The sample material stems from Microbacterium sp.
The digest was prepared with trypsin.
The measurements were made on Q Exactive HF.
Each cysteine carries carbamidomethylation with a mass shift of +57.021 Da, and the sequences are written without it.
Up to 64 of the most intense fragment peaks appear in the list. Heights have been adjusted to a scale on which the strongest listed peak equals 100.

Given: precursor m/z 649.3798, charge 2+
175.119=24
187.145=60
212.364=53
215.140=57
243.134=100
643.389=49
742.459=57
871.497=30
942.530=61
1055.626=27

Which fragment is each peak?
175.119 y1; 643.389 y6; 742.459 y7; 871.497 y8; 942.530 y9; 1055.626 y10; 243.134 b2; 215.140 a2

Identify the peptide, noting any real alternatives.
* IELAEVNAGIIR, probability 99%

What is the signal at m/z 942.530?
You are looking at y9 at m/z 942.530, which corresponds to the last 9 residues (AEVNAGIIR), charge 1+.